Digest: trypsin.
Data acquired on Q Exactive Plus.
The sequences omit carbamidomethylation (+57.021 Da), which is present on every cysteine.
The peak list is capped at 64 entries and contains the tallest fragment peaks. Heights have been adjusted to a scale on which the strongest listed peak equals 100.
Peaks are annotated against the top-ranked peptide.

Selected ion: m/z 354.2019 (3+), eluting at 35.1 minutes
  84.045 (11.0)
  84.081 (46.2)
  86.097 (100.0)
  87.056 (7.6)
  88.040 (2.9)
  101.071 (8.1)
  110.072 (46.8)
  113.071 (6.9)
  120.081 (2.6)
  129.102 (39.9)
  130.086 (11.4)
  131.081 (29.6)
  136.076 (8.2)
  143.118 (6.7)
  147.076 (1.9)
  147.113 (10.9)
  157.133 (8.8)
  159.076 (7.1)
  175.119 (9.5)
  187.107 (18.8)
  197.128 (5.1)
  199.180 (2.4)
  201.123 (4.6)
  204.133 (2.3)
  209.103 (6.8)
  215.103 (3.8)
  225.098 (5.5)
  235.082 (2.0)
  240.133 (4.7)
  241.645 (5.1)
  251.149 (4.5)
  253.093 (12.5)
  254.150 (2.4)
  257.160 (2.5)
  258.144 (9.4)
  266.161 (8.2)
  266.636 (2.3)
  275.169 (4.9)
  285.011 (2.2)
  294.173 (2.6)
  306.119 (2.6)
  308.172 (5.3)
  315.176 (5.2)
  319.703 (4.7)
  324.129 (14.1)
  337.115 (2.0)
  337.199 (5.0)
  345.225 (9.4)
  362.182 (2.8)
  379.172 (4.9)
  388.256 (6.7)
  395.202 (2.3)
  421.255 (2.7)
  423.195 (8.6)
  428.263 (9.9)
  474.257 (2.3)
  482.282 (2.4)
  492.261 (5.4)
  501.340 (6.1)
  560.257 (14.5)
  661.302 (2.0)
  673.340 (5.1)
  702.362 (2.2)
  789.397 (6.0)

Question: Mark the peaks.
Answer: 86.097 -> imm L/I | 110.072 -> imm H | 84.081 -> imm K-NH3 | 129.102 -> y_1-H2O | 560.257 -> b_5 | 324.129 -> b_3 | 253.093 -> b_2 | 130.086 -> y_1-NH3 | 84.045 -> imm Q-NH3 | 147.113 -> y_1 | 258.144 -> y_2-NH3 | 423.195 -> b_4 | 101.071 -> imm Q | 209.103 -> internal HA | 388.256 -> y_3 | 501.340 -> y_4 | 225.098 -> a_2 | 308.172 -> internal HAV | 673.340 -> b_6 | 275.169 -> y_2 | 319.703 -> y_5++ | 251.149 -> internal HL | 88.040 -> a_1 | 421.255 -> internal AVHL | 306.119 -> b_3-H2O | 257.160 -> y_2-H2O | 395.202 -> a_4 | 235.082 -> b_2-H2O

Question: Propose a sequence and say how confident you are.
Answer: {"DHAVHLIQK": "secure"}

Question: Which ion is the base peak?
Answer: The ion at m/z 86.097 is imm L/I, corresponding to the immonium ion of leucine or isoleucine.

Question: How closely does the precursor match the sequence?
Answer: Calculation gives m/z 354.2015, hence an error of +1.3 ppm.

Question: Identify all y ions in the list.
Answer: y1, y2, y3, y4 and y5.

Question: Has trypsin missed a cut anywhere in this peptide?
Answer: None.